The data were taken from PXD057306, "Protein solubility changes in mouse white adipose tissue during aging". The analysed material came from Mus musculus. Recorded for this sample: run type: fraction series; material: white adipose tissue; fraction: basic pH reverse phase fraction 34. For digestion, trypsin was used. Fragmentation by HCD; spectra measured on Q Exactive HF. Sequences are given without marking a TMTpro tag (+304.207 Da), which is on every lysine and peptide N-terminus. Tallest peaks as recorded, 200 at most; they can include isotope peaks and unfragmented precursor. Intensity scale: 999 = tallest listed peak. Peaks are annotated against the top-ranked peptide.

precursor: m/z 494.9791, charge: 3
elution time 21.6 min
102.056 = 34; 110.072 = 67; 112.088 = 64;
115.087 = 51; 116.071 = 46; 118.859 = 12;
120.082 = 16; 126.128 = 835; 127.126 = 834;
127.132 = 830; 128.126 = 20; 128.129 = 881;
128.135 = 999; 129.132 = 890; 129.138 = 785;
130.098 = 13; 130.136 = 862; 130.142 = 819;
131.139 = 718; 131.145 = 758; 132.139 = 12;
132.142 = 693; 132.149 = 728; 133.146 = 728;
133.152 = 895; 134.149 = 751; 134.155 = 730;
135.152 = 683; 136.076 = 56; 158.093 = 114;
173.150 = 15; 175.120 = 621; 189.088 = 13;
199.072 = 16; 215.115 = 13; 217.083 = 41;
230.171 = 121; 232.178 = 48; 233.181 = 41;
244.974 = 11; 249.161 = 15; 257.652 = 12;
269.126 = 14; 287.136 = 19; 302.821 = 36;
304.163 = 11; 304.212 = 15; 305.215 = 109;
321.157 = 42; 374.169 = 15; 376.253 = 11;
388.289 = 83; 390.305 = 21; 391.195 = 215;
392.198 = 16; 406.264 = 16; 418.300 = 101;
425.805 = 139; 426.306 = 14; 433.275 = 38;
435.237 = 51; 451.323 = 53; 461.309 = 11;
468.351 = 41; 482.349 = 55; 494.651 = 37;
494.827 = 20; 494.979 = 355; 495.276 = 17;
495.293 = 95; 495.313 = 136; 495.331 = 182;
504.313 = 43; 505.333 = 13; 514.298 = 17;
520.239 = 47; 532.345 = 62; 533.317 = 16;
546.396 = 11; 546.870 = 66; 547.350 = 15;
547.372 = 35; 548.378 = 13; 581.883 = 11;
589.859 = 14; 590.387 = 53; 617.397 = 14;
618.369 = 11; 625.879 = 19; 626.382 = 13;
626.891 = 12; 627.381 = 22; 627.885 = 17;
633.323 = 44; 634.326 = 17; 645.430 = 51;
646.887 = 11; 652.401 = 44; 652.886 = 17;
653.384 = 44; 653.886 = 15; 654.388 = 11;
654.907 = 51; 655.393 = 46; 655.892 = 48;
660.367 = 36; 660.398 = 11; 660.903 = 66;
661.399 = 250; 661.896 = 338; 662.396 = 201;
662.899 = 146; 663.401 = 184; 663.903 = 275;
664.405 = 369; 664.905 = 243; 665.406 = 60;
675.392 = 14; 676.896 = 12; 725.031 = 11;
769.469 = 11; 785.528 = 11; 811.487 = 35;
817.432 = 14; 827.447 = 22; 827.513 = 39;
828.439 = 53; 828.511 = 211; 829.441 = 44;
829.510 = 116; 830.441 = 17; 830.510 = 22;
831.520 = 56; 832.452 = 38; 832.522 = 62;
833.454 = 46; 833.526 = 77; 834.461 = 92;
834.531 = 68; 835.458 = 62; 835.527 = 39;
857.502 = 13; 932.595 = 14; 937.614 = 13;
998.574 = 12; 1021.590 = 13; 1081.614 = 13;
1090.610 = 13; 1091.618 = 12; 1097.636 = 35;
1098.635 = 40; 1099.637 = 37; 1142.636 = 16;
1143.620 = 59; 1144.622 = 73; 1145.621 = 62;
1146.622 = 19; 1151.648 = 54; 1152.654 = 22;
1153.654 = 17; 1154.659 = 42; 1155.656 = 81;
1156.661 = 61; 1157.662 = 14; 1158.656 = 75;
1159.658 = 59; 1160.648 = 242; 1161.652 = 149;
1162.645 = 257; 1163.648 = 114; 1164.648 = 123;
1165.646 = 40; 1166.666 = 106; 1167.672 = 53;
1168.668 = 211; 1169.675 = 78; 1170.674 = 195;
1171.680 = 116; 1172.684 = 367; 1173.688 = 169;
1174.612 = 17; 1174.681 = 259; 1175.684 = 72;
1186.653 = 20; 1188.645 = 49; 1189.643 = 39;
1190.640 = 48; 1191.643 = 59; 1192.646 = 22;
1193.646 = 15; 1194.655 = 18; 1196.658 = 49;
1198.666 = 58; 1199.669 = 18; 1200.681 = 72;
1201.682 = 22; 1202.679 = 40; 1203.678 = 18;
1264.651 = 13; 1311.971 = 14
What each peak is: immonium E (102.056) | immonium R-NH3 (112.088) | reporter ion (126.128) | reporter ion (127.126) | reporter ion (127.132) | reporter ion (128.126) | reporter ion (128.129) | reporter ion (128.135) | reporter ion (129.132) | reporter ion (129.138) | reporter ion (130.136) | reporter ion (130.142) | reporter ion (131.139) | reporter ion (131.145) | reporter ion (132.139) | reporter ion (132.142) | reporter ion (132.149) | reporter ion (133.146) | reporter ion (133.152) | reporter ion (134.149) | reporter ion (134.155) | reporter ion (135.152) | y(1)-NH3 (158.093) | y(1) (175.120) | y(2)-NH3 (287.136) | y(2) (304.163) | cleaved tag (305.215) | y(3)-NH3 (374.169) | a(1) (390.305) | y(3) (391.195) | y(3) isotope (392.198) | b(1) (418.300) | b(2) 2+ (425.805) | b(2) 2+ isotope (426.306) | b(3) 2+ (482.349) | precursor 3+ (494.979) | precursor 3+ isotope (495.313) | y(4) (520.239) | y(6) 2+ (533.317) | b(4) 2+ (546.870) | b(4) 2+ isotope (547.372) | b(5) 2+ (590.387) | y(5) (633.323) | y(5) isotope (634.326) | b(6) 2+ (654.907)
Candidate sequences:
- IKLESER [65%]
- LKLESER [30%]
The I/L forms fit the peaks equally well.
Observed mass: 1481.915 Da